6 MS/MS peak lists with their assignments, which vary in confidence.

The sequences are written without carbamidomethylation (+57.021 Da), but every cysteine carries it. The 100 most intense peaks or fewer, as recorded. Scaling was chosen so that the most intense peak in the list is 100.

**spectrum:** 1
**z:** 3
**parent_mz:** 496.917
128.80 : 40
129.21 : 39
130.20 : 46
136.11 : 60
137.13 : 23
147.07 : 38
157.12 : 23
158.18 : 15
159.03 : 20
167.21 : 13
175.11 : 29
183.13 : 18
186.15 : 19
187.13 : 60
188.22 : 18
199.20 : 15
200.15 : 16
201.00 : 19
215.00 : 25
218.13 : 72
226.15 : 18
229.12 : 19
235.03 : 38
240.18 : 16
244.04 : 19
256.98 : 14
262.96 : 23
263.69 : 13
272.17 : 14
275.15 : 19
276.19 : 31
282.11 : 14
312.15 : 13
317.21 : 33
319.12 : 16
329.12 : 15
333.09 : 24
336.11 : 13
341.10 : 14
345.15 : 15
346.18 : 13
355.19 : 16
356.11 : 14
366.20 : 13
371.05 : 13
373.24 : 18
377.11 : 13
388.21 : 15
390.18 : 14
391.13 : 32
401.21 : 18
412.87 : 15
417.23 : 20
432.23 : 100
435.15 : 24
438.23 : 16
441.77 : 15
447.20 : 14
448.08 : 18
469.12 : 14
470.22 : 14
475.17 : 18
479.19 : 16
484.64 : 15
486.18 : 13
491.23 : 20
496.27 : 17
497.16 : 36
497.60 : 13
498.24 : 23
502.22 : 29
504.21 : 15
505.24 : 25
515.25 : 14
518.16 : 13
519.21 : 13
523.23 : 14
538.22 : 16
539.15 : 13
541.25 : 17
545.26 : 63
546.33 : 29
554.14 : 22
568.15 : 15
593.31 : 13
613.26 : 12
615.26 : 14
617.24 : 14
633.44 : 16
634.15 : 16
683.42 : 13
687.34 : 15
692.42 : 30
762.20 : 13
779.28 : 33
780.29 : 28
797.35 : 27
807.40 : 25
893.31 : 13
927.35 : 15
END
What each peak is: no assignments
Sequence: none found
Precursor neutral mass: 1487.729 Da

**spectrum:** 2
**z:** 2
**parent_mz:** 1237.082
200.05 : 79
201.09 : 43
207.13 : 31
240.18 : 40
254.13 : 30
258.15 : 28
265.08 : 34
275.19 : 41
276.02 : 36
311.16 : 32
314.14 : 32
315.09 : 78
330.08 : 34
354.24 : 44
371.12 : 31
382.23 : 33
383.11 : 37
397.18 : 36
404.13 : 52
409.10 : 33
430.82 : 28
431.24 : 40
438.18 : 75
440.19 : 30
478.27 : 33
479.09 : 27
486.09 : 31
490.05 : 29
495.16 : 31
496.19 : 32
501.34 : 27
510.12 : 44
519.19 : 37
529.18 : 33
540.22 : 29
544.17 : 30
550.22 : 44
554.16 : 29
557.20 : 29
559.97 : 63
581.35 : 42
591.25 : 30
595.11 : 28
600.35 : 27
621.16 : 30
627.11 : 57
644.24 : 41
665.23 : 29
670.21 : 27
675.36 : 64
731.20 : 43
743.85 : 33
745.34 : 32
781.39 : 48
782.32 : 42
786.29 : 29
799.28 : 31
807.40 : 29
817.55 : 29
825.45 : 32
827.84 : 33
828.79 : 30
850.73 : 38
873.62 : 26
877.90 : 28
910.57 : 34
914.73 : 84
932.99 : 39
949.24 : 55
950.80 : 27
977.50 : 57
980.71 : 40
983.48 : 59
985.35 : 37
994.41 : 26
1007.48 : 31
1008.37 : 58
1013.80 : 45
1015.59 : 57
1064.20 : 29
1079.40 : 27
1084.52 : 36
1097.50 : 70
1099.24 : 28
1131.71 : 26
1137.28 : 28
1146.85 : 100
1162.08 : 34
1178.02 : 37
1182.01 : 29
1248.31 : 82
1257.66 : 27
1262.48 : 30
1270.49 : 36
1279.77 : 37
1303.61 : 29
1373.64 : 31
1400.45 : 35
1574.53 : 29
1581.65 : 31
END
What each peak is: a2 200.05; y3 438.18; y9 1097.50; y8 983.48; y6 781.39; y2 275.19; b4-H2O 382.23; b5 529.18; b3-H2O 311.16; y11 1373.64; y17-H2O²⁺ 1064.20; y2-NH3 258.15; a5 501.34; y9-H2O 1079.40
Sequence: NLTAEEWQQYINSDLETYQK (confidence 0.90)
Backbone bonds with an ion: 7 of 19 | Precursor neutral mass: 2472.149 Da

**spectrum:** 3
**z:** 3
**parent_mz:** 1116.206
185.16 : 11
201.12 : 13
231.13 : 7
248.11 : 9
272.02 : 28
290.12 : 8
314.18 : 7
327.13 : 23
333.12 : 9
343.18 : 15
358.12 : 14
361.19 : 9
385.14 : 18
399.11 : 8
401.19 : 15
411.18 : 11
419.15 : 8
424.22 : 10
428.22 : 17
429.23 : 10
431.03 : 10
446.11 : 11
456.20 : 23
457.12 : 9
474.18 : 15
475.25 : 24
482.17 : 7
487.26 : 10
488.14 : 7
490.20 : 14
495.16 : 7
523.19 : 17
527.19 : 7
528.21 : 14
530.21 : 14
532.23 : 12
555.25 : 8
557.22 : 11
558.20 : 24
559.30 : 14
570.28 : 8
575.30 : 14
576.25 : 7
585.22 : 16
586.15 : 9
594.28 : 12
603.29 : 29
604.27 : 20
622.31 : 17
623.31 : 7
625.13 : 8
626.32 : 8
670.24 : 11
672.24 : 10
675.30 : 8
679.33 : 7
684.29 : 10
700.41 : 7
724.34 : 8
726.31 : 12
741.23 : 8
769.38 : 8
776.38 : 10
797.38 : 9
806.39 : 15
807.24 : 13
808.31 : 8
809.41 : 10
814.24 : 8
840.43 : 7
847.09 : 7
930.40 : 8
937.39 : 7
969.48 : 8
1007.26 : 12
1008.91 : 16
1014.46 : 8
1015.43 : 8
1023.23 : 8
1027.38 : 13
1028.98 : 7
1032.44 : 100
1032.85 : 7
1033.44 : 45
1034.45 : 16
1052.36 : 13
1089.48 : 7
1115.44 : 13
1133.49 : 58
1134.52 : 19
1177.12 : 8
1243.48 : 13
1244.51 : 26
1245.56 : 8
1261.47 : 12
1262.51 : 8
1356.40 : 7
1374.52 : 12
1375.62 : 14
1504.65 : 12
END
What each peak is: no assignments
Sequence: unknown
Precursor neutral mass: 3345.596 Da

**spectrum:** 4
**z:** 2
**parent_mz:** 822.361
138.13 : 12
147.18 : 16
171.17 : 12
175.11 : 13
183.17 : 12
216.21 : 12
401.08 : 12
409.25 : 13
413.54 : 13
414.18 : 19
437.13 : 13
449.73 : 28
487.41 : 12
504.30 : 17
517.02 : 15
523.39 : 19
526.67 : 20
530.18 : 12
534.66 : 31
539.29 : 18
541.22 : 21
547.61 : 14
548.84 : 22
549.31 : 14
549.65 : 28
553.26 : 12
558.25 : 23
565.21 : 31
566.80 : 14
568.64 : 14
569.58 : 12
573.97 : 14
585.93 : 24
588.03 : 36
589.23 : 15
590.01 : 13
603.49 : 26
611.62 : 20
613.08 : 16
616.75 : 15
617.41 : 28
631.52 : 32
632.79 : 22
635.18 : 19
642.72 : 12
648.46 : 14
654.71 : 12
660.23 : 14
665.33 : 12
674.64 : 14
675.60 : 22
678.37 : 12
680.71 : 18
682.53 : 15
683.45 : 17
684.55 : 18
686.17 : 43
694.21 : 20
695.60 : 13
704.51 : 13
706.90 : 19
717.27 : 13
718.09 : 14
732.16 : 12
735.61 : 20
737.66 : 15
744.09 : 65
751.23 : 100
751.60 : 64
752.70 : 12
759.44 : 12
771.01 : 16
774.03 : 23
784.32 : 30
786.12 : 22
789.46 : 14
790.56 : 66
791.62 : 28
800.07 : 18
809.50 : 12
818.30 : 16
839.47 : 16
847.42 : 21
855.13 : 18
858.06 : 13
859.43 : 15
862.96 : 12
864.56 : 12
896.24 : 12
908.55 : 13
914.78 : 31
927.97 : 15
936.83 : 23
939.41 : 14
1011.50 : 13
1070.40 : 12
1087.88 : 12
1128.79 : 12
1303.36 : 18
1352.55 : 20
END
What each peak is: no assignments
Sequence: no reliable match
Precursor neutral mass: 1642.707 Da

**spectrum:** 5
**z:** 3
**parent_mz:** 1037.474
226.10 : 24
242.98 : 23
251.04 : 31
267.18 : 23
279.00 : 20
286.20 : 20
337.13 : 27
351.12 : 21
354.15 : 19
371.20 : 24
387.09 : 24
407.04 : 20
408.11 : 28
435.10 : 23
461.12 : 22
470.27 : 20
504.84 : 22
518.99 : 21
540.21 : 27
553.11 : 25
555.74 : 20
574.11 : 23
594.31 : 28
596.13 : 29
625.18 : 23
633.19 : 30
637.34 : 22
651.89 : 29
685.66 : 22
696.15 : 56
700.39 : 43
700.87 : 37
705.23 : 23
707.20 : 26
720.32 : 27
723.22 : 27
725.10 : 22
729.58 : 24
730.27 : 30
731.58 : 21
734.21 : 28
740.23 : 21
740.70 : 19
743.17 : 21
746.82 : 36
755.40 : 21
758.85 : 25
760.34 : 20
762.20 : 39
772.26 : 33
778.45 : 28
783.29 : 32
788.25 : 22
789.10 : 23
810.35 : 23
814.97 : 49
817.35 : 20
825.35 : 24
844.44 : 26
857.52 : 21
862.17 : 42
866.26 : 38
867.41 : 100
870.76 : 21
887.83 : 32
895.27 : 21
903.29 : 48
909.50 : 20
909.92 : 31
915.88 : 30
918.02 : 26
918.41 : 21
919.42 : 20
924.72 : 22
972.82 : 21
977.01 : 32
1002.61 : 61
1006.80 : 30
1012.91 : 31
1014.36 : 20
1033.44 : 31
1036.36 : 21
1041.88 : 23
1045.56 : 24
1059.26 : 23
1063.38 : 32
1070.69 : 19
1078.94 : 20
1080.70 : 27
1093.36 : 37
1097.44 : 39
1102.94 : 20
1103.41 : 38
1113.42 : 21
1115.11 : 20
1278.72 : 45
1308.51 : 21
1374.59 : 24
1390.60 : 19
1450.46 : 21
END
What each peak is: no assignments
Sequence: none found
Precursor neutral mass: 3109.400 Da

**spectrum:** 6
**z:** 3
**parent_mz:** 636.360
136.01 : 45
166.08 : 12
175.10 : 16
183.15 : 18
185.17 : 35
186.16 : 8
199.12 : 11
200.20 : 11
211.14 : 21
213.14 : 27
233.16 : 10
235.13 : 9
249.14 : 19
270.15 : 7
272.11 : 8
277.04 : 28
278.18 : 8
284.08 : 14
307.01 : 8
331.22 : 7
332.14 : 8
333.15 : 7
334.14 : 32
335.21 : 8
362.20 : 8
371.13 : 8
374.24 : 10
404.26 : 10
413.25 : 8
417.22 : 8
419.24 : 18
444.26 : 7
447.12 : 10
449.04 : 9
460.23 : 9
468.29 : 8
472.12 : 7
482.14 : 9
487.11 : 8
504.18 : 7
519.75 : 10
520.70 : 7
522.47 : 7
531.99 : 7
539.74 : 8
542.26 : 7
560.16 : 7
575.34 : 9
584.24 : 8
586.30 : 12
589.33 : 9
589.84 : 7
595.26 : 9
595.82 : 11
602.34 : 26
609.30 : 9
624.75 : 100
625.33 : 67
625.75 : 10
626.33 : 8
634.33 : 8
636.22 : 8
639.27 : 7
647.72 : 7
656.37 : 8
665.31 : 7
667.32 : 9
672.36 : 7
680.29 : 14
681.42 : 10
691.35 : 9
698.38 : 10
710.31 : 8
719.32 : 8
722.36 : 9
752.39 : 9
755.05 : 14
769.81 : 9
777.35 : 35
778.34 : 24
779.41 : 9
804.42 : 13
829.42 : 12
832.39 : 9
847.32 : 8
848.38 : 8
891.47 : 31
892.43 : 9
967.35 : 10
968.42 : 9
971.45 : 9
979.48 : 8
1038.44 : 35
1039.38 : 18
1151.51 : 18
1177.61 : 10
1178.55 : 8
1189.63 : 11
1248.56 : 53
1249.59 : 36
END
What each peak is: no assignments
Sequence: unassigned
Precursor neutral mass: 1906.058 Da

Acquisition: The material is from Trichodesmium erythraeum IMS101. Experimental condition: strain: IMS101. Digestion protease: trypsin. The data come from Orbitrap Fusion. Expect fragment mass errors of up to 0.5 m/z.